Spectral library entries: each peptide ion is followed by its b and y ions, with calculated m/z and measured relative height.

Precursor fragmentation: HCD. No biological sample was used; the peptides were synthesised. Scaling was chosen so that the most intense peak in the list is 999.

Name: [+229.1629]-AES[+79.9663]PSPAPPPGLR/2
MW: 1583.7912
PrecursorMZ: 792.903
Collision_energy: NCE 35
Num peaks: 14
175.119 440 y1
288.203 40 y2
301.207 460 b1
318.695 40 y6++
430.250 549 b2
442.277 120 y4
539.330 170 y5
597.248 30 b3
636.383 729 y6
707.420 50 y7
804.473 470 y8
891.505 60 y9
949.423 110 b7
988.557 999 y10

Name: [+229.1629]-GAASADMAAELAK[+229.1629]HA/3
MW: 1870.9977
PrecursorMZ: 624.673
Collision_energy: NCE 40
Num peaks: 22
227.114 210 y2
292.690 30 y3++
328.208 60 y4++
358.229 40 b2
384.750 60 y5++
429.266 90 b3
484.790 20 y7++
520.309 20 y8++
584.372 150 y3
587.335 70 b5
655.409 190 y4
702.362 999 b6
768.493 110 y5
823.453 40 b13++
833.402 210 b7
897.536 60 y6
904.440 160 b8
968.573 70 y7
975.477 100 b9
1039.610 20 y8
1104.519 90 b10
1217.603 20 b11

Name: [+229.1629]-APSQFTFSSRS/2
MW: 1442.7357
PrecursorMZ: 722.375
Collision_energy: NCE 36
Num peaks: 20
262.151 30 y2
301.207 999 b1
349.183 50 y3
398.260 30 b2
436.215 60 y4
485.292 50 b3
572.275 30 y10++
583.283 60 y5
613.351 220 b4
669.854 120 b10++
684.331 70 y6
760.419 110 b5
831.400 70 y7
861.467 110 b6
959.458 40 y8
1008.535 40 b7
1046.490 60 y9
1095.567 30 b8
1143.543 569 y10
1182.599 20 b9

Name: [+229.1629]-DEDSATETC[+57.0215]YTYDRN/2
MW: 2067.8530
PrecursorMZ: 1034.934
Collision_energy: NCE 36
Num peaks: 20
289.162 829 y2
345.197 619 b1
474.240 210 b2
567.252 80 y4
589.267 999 b3
668.300 90 y5
676.299 210 b4
747.336 250 b5
831.363 110 y6
848.383 150 b6
968.907 110 b14++
977.426 260 b7
991.394 70 y7
1078.474 100 b8
1092.442 140 y8
1221.484 50 y9
1238.504 90 b9
1322.532 50 y10
1401.568 40 b10
1480.601 130 y12

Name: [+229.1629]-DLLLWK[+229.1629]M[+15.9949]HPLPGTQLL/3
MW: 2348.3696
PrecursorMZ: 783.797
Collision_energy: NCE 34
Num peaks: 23
132.102 110 y1
245.186 195 y2
345.197 292 b1
373.245 37 y3
458.281 207 b2
571.365 390 b3
614.397 792 b6++
628.366 658 y6
684.449 317 b4
687.915 524 b7++
740.431 85 y11++
741.451 37 y7
756.444 999 b8++
804.970 134 b9++
838.503 61 y8
861.513 548 b10++
870.529 85 b5
938.550 37 b12++
975.562 24 y9
1053.103 49 b14++
1227.786 49 b6
1374.822 12 b7
1511.881 12 b8